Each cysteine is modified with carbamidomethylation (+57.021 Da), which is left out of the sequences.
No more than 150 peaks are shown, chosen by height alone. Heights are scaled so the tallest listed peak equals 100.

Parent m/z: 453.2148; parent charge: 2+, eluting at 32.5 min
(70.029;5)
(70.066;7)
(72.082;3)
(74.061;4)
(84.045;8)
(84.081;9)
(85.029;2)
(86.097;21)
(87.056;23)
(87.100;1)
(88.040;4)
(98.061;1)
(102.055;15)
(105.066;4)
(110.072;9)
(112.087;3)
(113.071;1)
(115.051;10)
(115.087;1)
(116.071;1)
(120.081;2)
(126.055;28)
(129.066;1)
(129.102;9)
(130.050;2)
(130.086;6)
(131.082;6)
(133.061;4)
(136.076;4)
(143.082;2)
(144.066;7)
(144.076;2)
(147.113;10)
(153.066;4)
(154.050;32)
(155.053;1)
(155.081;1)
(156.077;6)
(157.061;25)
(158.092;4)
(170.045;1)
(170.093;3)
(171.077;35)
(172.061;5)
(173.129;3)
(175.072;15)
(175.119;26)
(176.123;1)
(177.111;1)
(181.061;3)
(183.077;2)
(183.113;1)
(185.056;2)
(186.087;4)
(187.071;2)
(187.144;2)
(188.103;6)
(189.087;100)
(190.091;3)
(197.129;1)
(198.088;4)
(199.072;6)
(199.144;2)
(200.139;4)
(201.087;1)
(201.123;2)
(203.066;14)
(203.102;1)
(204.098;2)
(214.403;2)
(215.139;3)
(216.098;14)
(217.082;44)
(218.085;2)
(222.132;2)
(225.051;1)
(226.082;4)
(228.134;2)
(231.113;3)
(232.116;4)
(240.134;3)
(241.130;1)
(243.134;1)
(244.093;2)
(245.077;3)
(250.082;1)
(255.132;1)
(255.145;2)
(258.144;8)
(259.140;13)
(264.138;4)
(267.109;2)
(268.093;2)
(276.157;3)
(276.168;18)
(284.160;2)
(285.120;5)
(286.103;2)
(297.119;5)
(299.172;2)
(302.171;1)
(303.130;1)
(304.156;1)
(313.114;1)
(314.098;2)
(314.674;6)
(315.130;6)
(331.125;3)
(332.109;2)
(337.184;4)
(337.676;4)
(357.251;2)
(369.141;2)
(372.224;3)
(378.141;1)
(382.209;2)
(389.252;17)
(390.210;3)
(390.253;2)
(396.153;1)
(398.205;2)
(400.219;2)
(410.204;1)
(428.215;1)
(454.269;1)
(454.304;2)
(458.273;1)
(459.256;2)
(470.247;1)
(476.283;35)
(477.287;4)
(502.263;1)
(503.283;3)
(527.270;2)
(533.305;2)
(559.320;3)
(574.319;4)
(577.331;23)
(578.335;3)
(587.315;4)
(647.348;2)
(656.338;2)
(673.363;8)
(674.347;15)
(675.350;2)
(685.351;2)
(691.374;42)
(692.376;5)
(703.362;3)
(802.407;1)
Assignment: SDEANIEK - very likely
Chemical formula: C36H60N10O17 | Theoretical neutral mass: 904.4138 Da | Error: +1.4 ppm | Share of listed intensity explained: 17% | Bond coverage: 5 of 7 | Taxon: Staphylococcus aureus | Measured neutral mass: 904.415 Da | Residues whose order the peaks leave open: S1-D2, N5-I6
Identified fragments:
87.056	N immonium
86.097	L/I immonium
102.055	E immonium
175.072	a2
203.066	b2
147.113	y1
129.102	y1-H2O
84.081	K-NH3 immonium
84.045	E-H2O immonium
258.144	y2-H2O
130.086	y1-NH3
88.040	D immonium
574.319	y5
276.157	y2
503.283	y4
703.362	y6
332.109	b3
185.056	b2-H2O
314.098	b3-H2O
685.351	y6-H2O
87.100	L/I immonium M+1

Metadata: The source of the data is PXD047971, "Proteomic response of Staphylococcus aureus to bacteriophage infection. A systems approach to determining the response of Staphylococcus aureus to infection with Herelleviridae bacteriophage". In terms of species, the sample is from Staphylococcus aureus. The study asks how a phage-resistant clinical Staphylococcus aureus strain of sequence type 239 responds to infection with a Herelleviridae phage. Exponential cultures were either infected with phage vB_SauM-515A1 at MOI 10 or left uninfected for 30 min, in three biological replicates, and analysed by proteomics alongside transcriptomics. Conditions of this sample: strain: SA191REV (sequence type 239); material: cells; medium: LB. Digestion of the proteins employed trypsin. The mass spectrometer used for acquisition was Q Exactive HF.